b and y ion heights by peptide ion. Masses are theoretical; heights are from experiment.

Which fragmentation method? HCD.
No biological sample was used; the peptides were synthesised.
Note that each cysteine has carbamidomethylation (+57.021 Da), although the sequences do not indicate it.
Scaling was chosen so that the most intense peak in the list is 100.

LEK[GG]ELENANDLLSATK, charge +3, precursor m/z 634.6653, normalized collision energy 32
m/z 147.1128, intensità 17 = y1
m/z 243.1339, intensità 48 = b2
m/z 248.1605, intensità 35 = y2
m/z 260.1605, intensità 3 = y5++
m/z 319.1976, intensità 32 = y3
m/z 364.2029, intensità 4 = b5++
m/z 406.2296, intensità 96 = y4
m/z 428.7242, intensità 3 = b6++
m/z 431.2375, intensità 4 = y8++
m/z 485.2718, intensità 42 = b3
m/z 485.7456, intensità 9 = b7++
m/z 519.3137, intensità 94 = y5
m/z 521.2642, intensità 6 = b8++
m/z 578.2856, intensità 5 = b9++
m/z 614.3144, intensità 45 = b4
m/z 632.3978, intensità 58 = y6
m/z 635.7991, intensità 5 = b10++
m/z 727.3985, intensità 24 = b5
m/z 747.4247, intensità 83 = y7
m/z 830.4310, intensità 10 = y14++
m/z 856.4411, intensità 32 = b6
m/z 861.4677, intensità 100 = y8
m/z 932.5048, intensità 36 = y9
m/z 970.4840, intensità 10 = b7
m/z 1041.5211, intensità 11 = b8
m/z 1046.5476, intensità 28 = y10
m/z 1175.5902, intensità 8 = y11
m/z 1270.5909, intensità 5 = b10
m/z 1288.6743, intensità 8 = y12
m/z 1417.7169, intensità 4 = y13

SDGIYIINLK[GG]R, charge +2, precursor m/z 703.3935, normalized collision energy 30
m/z 175.1190, intensità 13 = y1
m/z 203.0663, intensità 3 = b2
m/z 260.0877, intensità 23 = b3
m/z 373.1718, intensità 20 = b4
m/z 417.2568, intensità 7 = y2
m/z 517.3113, intensità 3 = y7++
m/z 530.3409, intensità 11 = y3
m/z 536.2351, intensità 15 = b5
m/z 644.3839, intensità 40 = y4
m/z 649.3192, intensità 8 = b6
m/z 757.4679, intensità 97 = y5
m/z 762.4033, intensità 5 = b7
m/z 870.5519, intensità 67 = y6
m/z 1033.6152, intensità 100 = y7
m/z 1146.6993, intensità 7 = y8

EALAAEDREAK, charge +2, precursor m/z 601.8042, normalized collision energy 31
m/z 147.1128, intensità 13 = y1
m/z 201.0870, intensità 65 = b2
m/z 218.1499, intensità 20 = y2
m/z 314.1711, intensità 28 = b3
m/z 385.2082, intensità 10 = b4
m/z 409.7038, intensità 9 = y7++
m/z 445.2223, intensità 24 = y8++
m/z 456.2453, intensità 2 = b5
m/z 501.7644, intensità 43 = y9++
m/z 503.2936, intensità 20 = y4
m/z 537.2829, intensità 16 = y10++
m/z 618.3206, intensità 19 = y5
m/z 747.3632, intensità 36 = y6
m/z 818.4003, intensità 88 = y7
m/z 856.4159, intensità 6 = b8
m/z 889.4374, intensità 100 = y8
m/z 985.4585, intensità 11 = b9
m/z 1002.5214, intensità 27 = y9
m/z 1056.4956, intensità 11 = b10
m/z 1073.5586, intensità 2 = y10

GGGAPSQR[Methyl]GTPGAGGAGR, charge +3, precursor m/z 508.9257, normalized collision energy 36
m/z 115.0502, intensità 4 = b2
m/z 172.0717, intensità 25 = b3
m/z 175.1190, intensità 3 = y1
m/z 243.1088, intensità 6 = b4
m/z 321.6695, intensità 8 = y8++
m/z 360.1990, intensità 2 = y4
m/z 417.2205, intensità 8 = y5
m/z 485.7625, intensità 1 = y11++
m/z 488.2576, intensità 5 = y6
m/z 545.2791, intensità 11 = y7
m/z 549.7917, intensità 4 = y12++
m/z 593.3078, intensità 14 = y13++
m/z 641.8342, intensità 100 = y14++
m/z 642.3318, intensità 55 = y8
m/z 677.3527, intensità 2 = y15++
m/z 705.8635, intensità 4 = y16++
m/z 800.4009, intensità 4 = y10
m/z 883.4380, intensità 2 = b10

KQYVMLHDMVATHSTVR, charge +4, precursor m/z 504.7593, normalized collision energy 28
m/z 175.1190, intensità 17 = y1
m/z 257.1608, intensità 9 = b2
m/z 274.1874, intensità 3 = y2
m/z 300.1666, intensità 43 = y5++
m/z 350.6905, intensità 9 = y6++
m/z 375.2350, intensità 17 = y3
m/z 386.2090, intensità 12 = y7++
m/z 418.5400, intensità 40 = y11+++
m/z 435.7432, intensità 11 = y8++
m/z 450.7416, intensità 8 = b7++
m/z 456.2347, intensità 14 = y12+++
m/z 462.2671, intensità 100 = y4
m/z 499.9149, intensità 14 = y13+++
m/z 501.2635, intensità 51 = y9++
m/z 508.2551, intensità 17 = b8++
m/z 518.9234, intensità 8 = b13+++
m/z 519.2925, intensità 8 = b4
m/z 532.9377, intensità 15 = y14+++
m/z 558.7770, intensità 46 = y10++
m/z 573.7754, intensità 15 = b9++
m/z 581.6166, intensità 11 = b15+++
m/z 587.2921, intensità 45 = y15+++
m/z 599.3260, intensità 34 = y5
m/z 623.3096, intensità 17 = b10++
m/z 627.3064, intensità 66 = y11++
m/z 629.9783, intensità 14 = y16+++
m/z 650.3331, intensità 31 = b5
m/z 658.8281, intensità 15 = b11++
m/z 683.8484, intensità 22 = y12++
m/z 700.3737, intensità 29 = y6
m/z 709.3520, intensità 12 = b12++
m/z 749.3687, intensità 31 = y13++
m/z 763.4171, intensità 22 = b6
m/z 771.4108, intensità 29 = y7
m/z 798.9029, intensità 11 = y14++
m/z 870.4792, intensità 8 = y8
m/z 1001.5197, intensità 3 = y9
m/z 1116.5466, intensità 8 = y10

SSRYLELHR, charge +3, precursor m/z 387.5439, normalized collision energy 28
m/z 156.5926, intensità 22 = y2++
m/z 175.0713, intensità 4 = b2
m/z 175.1190, intensità 43 = y1
m/z 213.1346, intensità 40 = y3++
m/z 247.6215, intensità 4 = b4++
m/z 277.6559, intensità 4 = y4++
m/z 304.1635, intensità 6 = b5++
m/z 312.1779, intensità 100 = y2
m/z 331.1725, intensità 24 = b3
m/z 334.1979, intensità 2 = y5++
m/z 368.6848, intensità 6 = b6++
m/z 415.7296, intensità 2 = y6++
m/z 425.2619, intensità 89 = y3
m/z 493.7802, intensità 14 = y7++
m/z 494.2358, intensità 33 = b4
m/z 537.2961, intensità 52 = y8++
m/z 554.3045, intensità 50 = y4
m/z 607.3198, intensità 34 = b5
m/z 667.3886, intensità 3 = y5
m/z 736.3624, intensità 45 = b6
m/z 830.4519, intensità 1 = y6
m/z 849.4465, intensità 5 = b7

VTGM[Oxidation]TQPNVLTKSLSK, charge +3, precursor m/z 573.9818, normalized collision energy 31
m/z 147.1128, intensità 11 = y1
m/z 201.1234, intensità 38 = b2
m/z 234.1448, intensità 16 = y2
m/z 347.2289, intensità 4 = y3
m/z 388.7475, intensità 4 = y7++
m/z 405.1802, intensità 3 = b4
m/z 434.2609, intensità 14 = y4
m/z 543.8295, intensità 57 = y10++
m/z 562.3559, intensità 14 = y5
m/z 634.2865, intensità 8 = b6
m/z 658.3826, intensità 28 = y12++
m/z 663.4036, intensità 39 = y6
m/z 731.9003, intensità 4 = y13++
m/z 760.4111, intensità 73 = y14++
m/z 776.4876, intensità 41 = y7
m/z 810.9349, intensità 41 = y15++
m/z 845.3822, intensità 4 = b8
m/z 875.5560, intensità 11 = y8
m/z 944.4506, intensità 3 = b9
m/z 989.5990, intensità 8 = y9
m/z 1086.6517, intensità 100 = y10
m/z 1315.7579, intensità 4 = y12

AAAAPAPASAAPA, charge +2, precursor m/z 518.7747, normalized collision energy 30
m/z 143.0815, intensità 15 = b2
m/z 187.1077, intensità 6 = y2
m/z 214.1186, intensità 60 = b3
m/z 258.1448, intensità 100 = y3
m/z 285.1557, intensità 19 = b4
m/z 329.1819, intensità 9 = y4
m/z 382.2085, intensità 5 = b5
m/z 550.2984, intensità 4 = b7
m/z 655.3409, intensità 5 = y8
m/z 708.3675, intensità 17 = b9
m/z 752.3937, intensità 53 = y9
m/z 779.4046, intensità 28 = b10
m/z 823.4308, intensità 1 = y10

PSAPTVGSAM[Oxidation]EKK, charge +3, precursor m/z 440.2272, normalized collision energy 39
m/z 147.1128, intensità 21 = y1
m/z 185.0921, intensità 30 = b2
m/z 256.1292, intensità 100 = b3
m/z 275.2078, intensità 47 = y2
m/z 311.6651, intensità 7 = y5++
m/z 353.1819, intensità 15 = b4
m/z 355.1811, intensità 8 = y6++
m/z 383.6918, intensità 6 = y7++
m/z 404.2504, intensità 18 = y3
m/z 433.2260, intensità 1 = y8++
m/z 454.2296, intensità 66 = b5
m/z 483.7499, intensità 3 = y9++
m/z 532.2762, intensità 10 = y10++
m/z 551.2858, intensità 17 = y4
m/z 553.2980, intensità 3 = b6
m/z 610.3195, intensità 4 = b7
m/z 622.3229, intensità 15 = y5
m/z 709.3549, intensità 9 = y6
m/z 766.3763, intensità 48 = y7
m/z 768.3887, intensità 8 = b9
m/z 865.4448, intensità 12 = y8
m/z 966.4924, intensità 7 = y9
m/z 1063.5452, intensità 2 = y10

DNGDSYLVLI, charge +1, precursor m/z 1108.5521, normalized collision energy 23
m/z 652.2209, intensità 12 = b6
m/z 765.3050, intensità 47 = b7
m/z 864.3734, intensità 100 = b8
m/z 977.4575, intensità 63 = b9

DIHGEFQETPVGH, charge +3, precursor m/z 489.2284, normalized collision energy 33
m/z 156.0768, intensità 89 = y1
m/z 205.1133, intensità 36 = y4++
m/z 213.0982, intensità 85 = y2
m/z 229.1183, intensità 7 = b2
m/z 255.6372, intensità 8 = y5++
m/z 276.6243, intensità 2 = b5++
m/z 312.1666, intensità 22 = y3
m/z 350.1585, intensità 7 = b6++
m/z 366.1772, intensità 28 = b3
m/z 409.2194, intensità 100 = y4
m/z 423.1987, intensità 12 = b4
m/z 478.7090, intensità 3 = b8++
m/z 510.2671, intensità 24 = y5
m/z 529.2329, intensità 2 = b9++
m/z 552.2413, intensità 48 = b5
m/z 639.3097, intensità 9 = y6
m/z 699.3097, intensità 27 = b6
m/z 827.3682, intensità 17 = b7
m/z 956.4108, intensità 8 = b8

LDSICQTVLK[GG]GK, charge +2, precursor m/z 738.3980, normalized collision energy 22
m/z 147.1128, intensità 5 = y1
m/z 204.1343, intensità 47 = y2
m/z 229.1183, intensità 9 = b2
m/z 316.1503, intensità 23 = b3
m/z 429.2344, intensità 10 = b4
m/z 446.2722, intensità 35 = y3
m/z 524.2844, intensità 21 = y8++
m/z 559.3562, intensità 37 = y4
m/z 580.8264, intensità 16 = y9++
m/z 589.2650, intensità 6 = b5
m/z 624.3425, intensità 61 = y10++
m/z 658.4246, intensità 20 = y5
m/z 681.8559, intensità 24 = y11++
m/z 717.3236, intensità 7 = b6
m/z 759.4723, intensità 40 = y6
m/z 818.3713, intensità 7 = b7
m/z 887.5309, intensità 34 = y7
m/z 917.4397, intensità 11 = b8
m/z 1030.5238, intensità 14 = b9
m/z 1047.5615, intensità 100 = y8
m/z 1160.6456, intensità 8 = y9
m/z 1247.6776, intensità 7 = y10
m/z 1272.6616, intensità 32 = b10
m/z 1329.6831, intensità 5 = b11

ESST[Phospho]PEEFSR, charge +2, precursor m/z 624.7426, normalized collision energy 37
m/z 175.1190, intensità 16 = y1
m/z 217.0819, intensità 5 = b2
m/z 262.1510, intensità 13 = y2
m/z 382.6823, intensità 31 = y6++
m/z 409.2194, intensità 32 = y3
m/z 538.2620, intensità 38 = y4
m/z 667.3046, intensità 43 = y5
m/z 764.3574, intensità 100 = y6